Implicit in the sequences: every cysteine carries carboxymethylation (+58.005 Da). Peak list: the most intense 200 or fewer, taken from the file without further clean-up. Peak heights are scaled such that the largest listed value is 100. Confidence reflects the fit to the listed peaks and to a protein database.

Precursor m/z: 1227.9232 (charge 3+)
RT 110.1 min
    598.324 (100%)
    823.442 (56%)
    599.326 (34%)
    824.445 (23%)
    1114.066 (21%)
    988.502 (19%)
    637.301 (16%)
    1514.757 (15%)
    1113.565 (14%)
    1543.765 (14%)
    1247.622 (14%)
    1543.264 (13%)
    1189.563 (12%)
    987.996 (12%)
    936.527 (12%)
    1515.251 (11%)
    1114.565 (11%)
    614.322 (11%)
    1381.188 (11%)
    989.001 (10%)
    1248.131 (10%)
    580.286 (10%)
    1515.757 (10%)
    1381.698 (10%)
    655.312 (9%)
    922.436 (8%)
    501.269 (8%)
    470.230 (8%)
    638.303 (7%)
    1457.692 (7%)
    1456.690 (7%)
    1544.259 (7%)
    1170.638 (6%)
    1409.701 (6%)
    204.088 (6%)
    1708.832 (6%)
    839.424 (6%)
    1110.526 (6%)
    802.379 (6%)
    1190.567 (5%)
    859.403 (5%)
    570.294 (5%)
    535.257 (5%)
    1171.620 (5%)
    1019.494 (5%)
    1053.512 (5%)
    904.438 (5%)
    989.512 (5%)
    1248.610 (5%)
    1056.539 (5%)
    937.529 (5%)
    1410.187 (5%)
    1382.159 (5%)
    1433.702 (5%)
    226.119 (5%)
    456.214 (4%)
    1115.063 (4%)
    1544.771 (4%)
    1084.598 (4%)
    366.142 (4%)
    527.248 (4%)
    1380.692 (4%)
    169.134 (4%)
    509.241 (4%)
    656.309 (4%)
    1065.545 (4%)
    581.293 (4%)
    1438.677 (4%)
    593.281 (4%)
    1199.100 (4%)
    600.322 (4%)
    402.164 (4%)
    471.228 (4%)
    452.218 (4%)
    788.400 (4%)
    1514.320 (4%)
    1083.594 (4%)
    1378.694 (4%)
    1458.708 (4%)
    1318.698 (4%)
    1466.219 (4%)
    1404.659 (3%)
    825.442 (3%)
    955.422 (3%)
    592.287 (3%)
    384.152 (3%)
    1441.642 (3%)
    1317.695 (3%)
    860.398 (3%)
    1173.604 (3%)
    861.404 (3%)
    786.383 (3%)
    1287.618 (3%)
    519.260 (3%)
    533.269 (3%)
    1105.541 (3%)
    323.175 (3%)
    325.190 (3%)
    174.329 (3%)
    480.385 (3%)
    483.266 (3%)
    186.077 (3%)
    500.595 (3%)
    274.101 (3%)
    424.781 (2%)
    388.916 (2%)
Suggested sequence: TGDAGPVGPP(ox)GPP(ox)GP(ox)PGPPGPPSGGFDFSFLPQPPQEK
Match probability: 20%
Also possible: TGDAGPVGP(ox)PGPP(ox)GPP(ox)GPPGPPSGGFDFSFLPQPPQEK (prob. 20%)
Neutral mass: 3680.748 Da
Peak assignments for the first candidate:
PQ internal 226.119
b(3) 274.101
PQP internal 323.175
AGPV internal 325.190
b(5)-H2O 384.152
b(5) 402.164
PPQE internal 452.218
y(4)-H2O 483.266
y(4) 501.269
P(ox)PGPPG internal 519.260
PP(ox)GPP(ox)G internal 535.257
b(7)-H2O 580.286
b(7)-H2O isotope 581.293
y(5) 598.324
y(5) isotope 599.326
b(8)-H2O 637.301
b(8)-H2O isotope 638.303
b(8) 655.312
y(7) 823.442
y(7) isotope 824.445
y(7) 2nd isotope 825.442
b(11)-H2O 904.438
b(11) 922.436
y(8) 936.527
y(8) isotope 937.529
y(18)^2 987.996
y(18)^2 isotope 988.502
y(18)^2 2nd isotope 989.001
y(18)^2 3rd isotope 989.512
b(12) 1019.494
y(20)-NH3^2 1056.539
y(9) 1083.594
y(9) isotope 1084.598
y(21)^2 1113.565
y(21)^2 isotope 1114.066
y(21)^2 2nd isotope 1114.565
y(21)^2 3rd isotope 1115.063
y(10) 1170.638
b(14) 1189.563
b(14) isotope 1190.567
y(11) 1317.695
y(11) isotope 1318.698
y(27)^2 1380.692
y(27)^2 isotope 1381.188
y(27)^2 2nd isotope 1381.698
b(17)-H2O 1438.677
b(17) 1456.690
b(17) isotope 1457.692

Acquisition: The biological material was derived from Sus scrofa. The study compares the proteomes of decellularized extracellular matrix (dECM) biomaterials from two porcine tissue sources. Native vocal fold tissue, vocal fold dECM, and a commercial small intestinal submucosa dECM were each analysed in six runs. Vocal fold dECM made by NaCl lysis, nuclease and isopropanol washes, then cryomilling. Lysates run as a single stacking gel band, reduced with DTT, alkylated with iodoacetic acid, trypsin digested. Nano-LC C18 3 h gradient, Orbitrap Fusion, HCD top speed. Experimental condition: material: vocal fold; treatment: decellularized. The digest was prepared with trypsin. The data come from Orbitrap Fusion.